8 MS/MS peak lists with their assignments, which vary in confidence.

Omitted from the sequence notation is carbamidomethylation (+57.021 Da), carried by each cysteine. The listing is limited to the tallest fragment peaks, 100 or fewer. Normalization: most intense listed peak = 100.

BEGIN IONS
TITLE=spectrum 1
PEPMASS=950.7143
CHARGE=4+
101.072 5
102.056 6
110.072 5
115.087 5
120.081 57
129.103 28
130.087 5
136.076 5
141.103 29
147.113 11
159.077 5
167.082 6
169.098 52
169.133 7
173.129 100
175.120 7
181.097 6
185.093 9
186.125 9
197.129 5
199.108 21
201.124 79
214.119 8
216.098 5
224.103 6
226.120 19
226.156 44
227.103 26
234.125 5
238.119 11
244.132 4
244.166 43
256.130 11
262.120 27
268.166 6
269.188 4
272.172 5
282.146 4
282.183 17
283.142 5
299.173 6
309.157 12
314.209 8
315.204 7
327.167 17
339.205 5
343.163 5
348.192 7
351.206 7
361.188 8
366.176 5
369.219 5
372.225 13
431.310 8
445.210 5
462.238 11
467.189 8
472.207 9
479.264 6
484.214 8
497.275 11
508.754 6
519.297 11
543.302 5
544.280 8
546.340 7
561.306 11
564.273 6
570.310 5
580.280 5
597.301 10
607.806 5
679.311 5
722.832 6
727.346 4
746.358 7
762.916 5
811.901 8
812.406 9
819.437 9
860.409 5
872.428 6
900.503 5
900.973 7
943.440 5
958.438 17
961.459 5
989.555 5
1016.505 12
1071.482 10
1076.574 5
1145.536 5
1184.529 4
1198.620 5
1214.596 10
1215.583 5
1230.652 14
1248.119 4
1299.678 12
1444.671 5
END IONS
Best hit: unknown

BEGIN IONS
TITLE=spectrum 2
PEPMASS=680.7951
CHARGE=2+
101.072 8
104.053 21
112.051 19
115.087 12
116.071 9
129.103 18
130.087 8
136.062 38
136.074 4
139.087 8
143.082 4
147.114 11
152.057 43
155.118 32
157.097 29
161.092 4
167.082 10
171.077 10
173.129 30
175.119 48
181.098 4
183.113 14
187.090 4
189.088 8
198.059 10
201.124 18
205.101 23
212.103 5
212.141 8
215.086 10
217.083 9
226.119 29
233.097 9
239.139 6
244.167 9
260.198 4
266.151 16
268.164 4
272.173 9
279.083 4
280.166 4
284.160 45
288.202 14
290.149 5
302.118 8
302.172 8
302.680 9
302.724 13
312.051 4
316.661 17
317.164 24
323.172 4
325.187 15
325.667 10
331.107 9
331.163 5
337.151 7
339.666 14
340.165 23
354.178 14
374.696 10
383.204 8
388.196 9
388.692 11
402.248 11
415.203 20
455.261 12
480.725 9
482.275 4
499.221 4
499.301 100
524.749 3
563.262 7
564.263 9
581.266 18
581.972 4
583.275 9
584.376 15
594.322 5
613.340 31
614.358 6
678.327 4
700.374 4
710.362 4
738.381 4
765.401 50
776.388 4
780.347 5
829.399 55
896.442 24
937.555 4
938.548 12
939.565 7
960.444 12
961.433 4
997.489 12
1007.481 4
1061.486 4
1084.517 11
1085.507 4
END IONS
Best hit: LSTMM[Oxidation]S[Phospho]NPNLR via the M+1 peak (0.99)
Monoisotopic mass: 1358.5724 Da
Bonds covered: 8 of 10
Order not shown by the fragments: L1-S2, M4-M5
Matched peaks: 104.053 [immonium M], 173.129 [a2], 175.119 [y1], 183.113 [b2-H2O], 201.124 [b2], 284.160 [b3-H2O], 288.202 [y2], 302.172 [b3], 325.187 [internal PNL], 402.248 [y3], 415.203 [b4-H2O], 480.725 [y8-H3PO4^2+], 482.275 [y4-NH3], 499.301 [y4], 613.340 [y5], 780.347 [y6], 829.399 [y7-H3PO4], 960.444 [y8-H3PO4], 961.433 [y8-H3PO4 M+1], 1061.486 [y9-H3PO4]

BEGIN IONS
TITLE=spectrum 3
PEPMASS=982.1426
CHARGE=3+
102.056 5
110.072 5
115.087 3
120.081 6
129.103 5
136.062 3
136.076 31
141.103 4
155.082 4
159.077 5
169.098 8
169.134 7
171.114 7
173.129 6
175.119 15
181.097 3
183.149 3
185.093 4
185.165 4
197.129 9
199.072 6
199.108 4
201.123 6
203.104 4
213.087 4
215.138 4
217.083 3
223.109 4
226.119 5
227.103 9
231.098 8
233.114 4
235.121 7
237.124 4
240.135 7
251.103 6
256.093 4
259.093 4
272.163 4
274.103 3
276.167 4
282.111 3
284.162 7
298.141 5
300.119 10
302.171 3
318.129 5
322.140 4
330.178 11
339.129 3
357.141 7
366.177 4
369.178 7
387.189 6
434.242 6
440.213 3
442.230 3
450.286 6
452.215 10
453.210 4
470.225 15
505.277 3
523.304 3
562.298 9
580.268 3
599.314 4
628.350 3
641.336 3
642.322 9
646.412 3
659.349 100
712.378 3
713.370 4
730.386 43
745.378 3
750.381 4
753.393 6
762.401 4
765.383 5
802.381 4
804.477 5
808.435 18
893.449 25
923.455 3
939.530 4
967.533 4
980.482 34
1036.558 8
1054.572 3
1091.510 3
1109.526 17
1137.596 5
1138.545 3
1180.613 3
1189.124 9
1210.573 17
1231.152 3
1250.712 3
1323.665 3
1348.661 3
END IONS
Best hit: LGTDT[Phospho]PPVRPVSAYSLTESYAPGAGTTR (0.75) or LGTDTPPVRPVSAYS[Phospho]LTESYAPGAGTTR (0.10) or LGTDTPPVRPVS[Phospho]AYSLTESYAPGAGTTR (0.10)
Too few site-determining ions to place the modification firmly.
Matched peaks (first sequence): 102.056 [immonium E], 136.076 [immonium Y], 141.103 [internal AP-CO], 155.082 [internal PG], 159.077 [internal GT], 169.098 [internal AP], 169.134 [internal PV-CO], 171.114 [b2], 173.129 [internal SL-CO], 175.119 [y1], 185.093 [internal TT-H2O], 197.129 [internal PV], 199.072 [internal TD-H2O], 201.123 [internal SL], 203.104 [internal TT], 213.087 [internal TE-H2O], 215.138 [internal LT], 217.083 [internal TD], 223.109 [internal YS-CO], 226.119 [internal APG], 231.098 [internal TE], 251.103 [internal YS], 256.093 [internal GTD-H2O], 272.163 [b3], 274.103 [internal GTD], 276.167 [y2], 284.162 [internal PVS], 300.119 [internal TES-H2O], 302.171 [internal SLT], 318.129 [internal TES], 322.140 [internal SAY], 330.178 [y7^2+], 369.178 [b4-H2O], 387.189 [b4], 434.242 [y4], 450.286 [internal PPVR], 470.225 [b5-H3PO4], 505.277 [y5], 562.298 [y6], 641.336 [y7-H2O], 642.322 [y7-NH3], 646.412 [internal PPVRPV], 659.349 [y7], 712.378 [y8-H2O], 730.386 [y8], 762.401 [b15-H3PO4^2+], 802.381 [b15-H2O^2+], 893.449 [y9], 980.482 [y10], 1091.510 [y11-H2O], 1109.526 [y11], 1180.613 [y23-NH3^2+], 1189.124 [y23^2+], 1210.573 [y12], 1323.665 [y13]

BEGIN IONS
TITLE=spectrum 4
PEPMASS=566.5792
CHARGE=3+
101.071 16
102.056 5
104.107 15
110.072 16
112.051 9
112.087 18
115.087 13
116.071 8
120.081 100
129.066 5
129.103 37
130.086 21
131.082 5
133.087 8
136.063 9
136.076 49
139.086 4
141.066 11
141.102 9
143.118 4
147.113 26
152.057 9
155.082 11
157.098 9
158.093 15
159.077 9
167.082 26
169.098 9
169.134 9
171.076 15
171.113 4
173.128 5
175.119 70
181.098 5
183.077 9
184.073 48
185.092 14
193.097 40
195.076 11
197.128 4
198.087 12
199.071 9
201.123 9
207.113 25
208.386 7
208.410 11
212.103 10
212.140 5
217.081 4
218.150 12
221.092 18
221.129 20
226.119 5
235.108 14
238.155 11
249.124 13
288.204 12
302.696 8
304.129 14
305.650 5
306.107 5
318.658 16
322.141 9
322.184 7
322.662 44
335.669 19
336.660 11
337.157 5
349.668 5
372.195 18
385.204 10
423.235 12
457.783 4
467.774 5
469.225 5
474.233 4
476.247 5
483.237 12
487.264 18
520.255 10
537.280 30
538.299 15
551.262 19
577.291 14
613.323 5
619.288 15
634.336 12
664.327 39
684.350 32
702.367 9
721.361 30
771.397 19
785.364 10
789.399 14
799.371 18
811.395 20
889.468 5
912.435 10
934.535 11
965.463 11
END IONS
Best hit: QSSNTS[Phospho]LTDFNTFR (0.25) or QSS[Phospho]NTSLTDFNTFR (0.25) or QSSNT[Phospho]SLTDFNTFR (0.15) or QSSNTSLT[Phospho]DFNTFR (0.15)
Too few site-determining ions to place the modification firmly.
Matched peaks (first sequence): 101.071 [a1], 112.087 [immonium R-NH3], 120.081 [immonium F], 158.093 [y1-NH3], 175.119 [y1], 198.087 [b2-H2O], 199.071 [b2-NH3], 322.184 [y2], 423.235 [y3], 520.255 [y4-NH3], 537.280 [y4], 684.350 [y5], 799.371 [y6]

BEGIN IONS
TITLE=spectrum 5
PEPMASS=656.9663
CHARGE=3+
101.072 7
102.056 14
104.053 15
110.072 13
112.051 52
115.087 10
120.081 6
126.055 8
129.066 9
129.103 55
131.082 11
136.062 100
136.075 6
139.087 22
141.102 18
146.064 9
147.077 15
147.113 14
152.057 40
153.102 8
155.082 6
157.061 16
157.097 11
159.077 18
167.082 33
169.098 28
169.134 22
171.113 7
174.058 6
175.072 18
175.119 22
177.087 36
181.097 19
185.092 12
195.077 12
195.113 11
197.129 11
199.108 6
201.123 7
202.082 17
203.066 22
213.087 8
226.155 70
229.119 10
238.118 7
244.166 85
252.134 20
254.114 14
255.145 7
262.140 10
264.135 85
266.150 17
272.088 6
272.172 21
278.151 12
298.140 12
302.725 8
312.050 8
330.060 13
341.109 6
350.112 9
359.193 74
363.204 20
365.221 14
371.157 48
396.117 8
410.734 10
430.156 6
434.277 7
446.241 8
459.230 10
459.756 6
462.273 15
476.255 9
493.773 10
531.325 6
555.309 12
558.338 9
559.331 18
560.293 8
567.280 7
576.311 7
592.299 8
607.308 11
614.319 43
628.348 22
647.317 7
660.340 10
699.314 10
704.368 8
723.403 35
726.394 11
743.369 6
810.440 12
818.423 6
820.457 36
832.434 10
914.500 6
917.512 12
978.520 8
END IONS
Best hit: SDSSAPAT[Phospho]PPPAPVPSADPK (0.75) or SDSS[Phospho]APATPPPAPVPSADPK (0.05) or SDS[Phospho]SAPATPPPAPVPSADPK (0.05)
Too few site-determining ions to place the modification firmly.
Matched peaks (first sequence): 129.103 [y1-H2O], 147.113 [y1], 175.072 [a2], 203.066 [b2], 226.155 [y2-H2O], 244.166 [y2], 272.088 [b3-H2O], 359.193 [y3], 430.156 [b5-H2O], 614.319 [y6], 810.440 [y8], 978.520 [y10]

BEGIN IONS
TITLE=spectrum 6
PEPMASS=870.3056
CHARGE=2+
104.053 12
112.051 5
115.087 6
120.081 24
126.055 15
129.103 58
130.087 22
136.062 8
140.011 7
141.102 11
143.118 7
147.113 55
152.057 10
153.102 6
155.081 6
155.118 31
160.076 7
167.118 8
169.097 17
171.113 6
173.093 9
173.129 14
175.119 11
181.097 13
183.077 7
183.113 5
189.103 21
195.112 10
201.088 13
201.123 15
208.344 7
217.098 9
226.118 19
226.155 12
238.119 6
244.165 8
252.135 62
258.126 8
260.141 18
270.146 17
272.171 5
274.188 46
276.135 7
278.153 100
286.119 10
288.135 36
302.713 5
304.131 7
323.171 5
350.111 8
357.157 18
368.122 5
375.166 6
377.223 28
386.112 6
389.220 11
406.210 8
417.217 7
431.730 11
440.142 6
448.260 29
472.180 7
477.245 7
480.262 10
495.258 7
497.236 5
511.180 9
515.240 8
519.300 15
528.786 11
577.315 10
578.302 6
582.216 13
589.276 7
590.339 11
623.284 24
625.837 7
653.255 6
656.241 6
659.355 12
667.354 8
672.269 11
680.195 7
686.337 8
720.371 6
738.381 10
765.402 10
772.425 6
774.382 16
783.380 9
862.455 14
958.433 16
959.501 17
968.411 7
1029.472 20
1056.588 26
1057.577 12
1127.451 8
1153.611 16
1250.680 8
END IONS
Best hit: LSS[Phospho]FAS[Phospho]DDS[Phospho]AAAVMK (0.90) or LS[Phospho]SFAS[Phospho]DDS[Phospho]AAAVMK (0.10)
Too few site-determining ions to place the modification firmly.
Monoisotopic mass: 1738.5964 Da
Error: +0.2 ppm
Bonds covered: 8 of 14
Order not shown by the fragments: L1-S2, F4-S9
Matched peaks (first sequence): 104.053 [immonium M], 120.081 [immonium F], 129.103 [y1-H2O], 130.087 [y1-NH3], 147.113 [y1], 173.129 [a2], 183.113 [b2-H2O], 201.123 [b2], 260.141 [y2-H2O], 270.146 [b3-H3PO4], 278.153 [y2], 350.111 [b3-H2O], 368.122 [b3], 377.223 [y3], 386.112 [internal S[Phospho]FA], 417.217 [b4-H3PO4], 448.260 [y4], 519.300 [y5], 590.339 [y6], 659.355 [y7-H3PO4], 774.382 [y8-H3PO4], 1127.451 [y11-H3PO4]

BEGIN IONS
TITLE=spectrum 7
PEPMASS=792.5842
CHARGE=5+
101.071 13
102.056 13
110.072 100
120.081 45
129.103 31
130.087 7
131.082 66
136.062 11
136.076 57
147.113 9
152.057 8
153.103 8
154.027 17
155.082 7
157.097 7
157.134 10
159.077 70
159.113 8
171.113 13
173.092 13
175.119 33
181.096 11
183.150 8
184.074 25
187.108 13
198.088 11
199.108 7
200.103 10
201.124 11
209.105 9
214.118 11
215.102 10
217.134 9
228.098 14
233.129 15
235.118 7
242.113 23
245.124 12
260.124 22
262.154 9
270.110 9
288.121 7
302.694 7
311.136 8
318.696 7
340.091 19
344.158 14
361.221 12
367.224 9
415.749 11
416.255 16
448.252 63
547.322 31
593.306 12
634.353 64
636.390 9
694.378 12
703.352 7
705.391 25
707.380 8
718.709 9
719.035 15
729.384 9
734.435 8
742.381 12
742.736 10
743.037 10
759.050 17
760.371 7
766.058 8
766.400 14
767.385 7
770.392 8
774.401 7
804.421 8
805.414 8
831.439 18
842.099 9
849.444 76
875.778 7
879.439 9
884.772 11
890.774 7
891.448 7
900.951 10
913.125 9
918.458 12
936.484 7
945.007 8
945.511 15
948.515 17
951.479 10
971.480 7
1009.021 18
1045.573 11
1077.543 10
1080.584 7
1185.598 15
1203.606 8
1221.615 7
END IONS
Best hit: no reliable match

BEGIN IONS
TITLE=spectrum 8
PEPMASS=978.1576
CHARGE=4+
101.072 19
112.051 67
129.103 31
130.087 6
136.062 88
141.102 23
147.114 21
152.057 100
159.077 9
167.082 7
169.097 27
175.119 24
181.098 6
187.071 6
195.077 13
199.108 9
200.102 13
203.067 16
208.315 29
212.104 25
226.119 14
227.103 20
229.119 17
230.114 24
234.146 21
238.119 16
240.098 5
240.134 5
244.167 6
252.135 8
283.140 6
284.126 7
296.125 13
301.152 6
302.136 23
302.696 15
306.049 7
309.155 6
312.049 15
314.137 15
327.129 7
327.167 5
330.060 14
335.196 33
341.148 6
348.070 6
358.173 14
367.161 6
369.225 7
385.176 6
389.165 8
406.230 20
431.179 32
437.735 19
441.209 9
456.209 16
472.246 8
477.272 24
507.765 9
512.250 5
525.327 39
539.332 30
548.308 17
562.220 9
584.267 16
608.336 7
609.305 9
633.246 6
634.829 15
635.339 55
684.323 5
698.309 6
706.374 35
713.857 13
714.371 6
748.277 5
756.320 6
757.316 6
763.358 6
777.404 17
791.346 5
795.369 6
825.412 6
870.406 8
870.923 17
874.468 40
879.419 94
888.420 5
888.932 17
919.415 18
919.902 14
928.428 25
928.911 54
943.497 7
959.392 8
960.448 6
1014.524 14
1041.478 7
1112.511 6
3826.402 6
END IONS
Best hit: not identified

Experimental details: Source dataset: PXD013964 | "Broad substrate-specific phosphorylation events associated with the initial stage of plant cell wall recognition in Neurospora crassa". Sample: Neurospora crassa. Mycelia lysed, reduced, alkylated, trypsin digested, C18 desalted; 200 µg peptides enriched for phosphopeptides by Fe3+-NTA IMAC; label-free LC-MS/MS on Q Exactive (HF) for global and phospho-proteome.